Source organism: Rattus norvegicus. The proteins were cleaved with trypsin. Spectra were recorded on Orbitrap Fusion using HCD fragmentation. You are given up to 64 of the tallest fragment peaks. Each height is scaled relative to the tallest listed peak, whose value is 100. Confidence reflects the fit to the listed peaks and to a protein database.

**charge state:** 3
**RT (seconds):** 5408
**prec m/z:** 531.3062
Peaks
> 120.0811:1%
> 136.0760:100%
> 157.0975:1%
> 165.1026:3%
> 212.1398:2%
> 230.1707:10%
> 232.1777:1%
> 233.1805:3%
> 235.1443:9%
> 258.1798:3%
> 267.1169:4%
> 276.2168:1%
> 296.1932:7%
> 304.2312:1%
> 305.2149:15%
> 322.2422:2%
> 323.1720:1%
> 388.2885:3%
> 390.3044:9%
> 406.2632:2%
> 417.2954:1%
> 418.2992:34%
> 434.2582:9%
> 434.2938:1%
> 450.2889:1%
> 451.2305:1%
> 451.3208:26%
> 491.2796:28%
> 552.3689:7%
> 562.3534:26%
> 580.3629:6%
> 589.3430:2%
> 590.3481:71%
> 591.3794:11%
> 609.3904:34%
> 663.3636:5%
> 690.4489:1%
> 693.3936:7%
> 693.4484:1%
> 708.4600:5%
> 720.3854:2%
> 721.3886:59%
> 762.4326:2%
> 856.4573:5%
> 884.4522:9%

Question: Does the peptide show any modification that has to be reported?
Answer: Yes, this peptide carries a TMTpro tag on the N-terminus and a TMTpro tag on K9.

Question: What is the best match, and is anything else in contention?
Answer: (+304.21)-EGVMYVGTK(+304.21)
Certainty: 0.99

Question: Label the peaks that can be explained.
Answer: {"136.0760": "immonium Y", "590.3481": "b3", "721.3886": "b4", "609.3904": "y3", "491.2796": "b2", "451.3208": "y1", "562.3534": "a3", "305.2149": "cleaved tag", "591.3794": "y3-H2O", "434.2582": "b1", "884.4522": "b5", "552.3689": "y2", "296.1932": "y3-H2O 2+", "693.3936": "a4", "856.4573": "a5", "708.4600": "y4", "406.2632": "a1", "434.2938": "y1-NH3", "690.4489": "y4-H2O", "157.0975": "internal GV"}

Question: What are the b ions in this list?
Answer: b1, b2, b3, b4 and b5.

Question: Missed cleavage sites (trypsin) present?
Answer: Missed cleavages: none.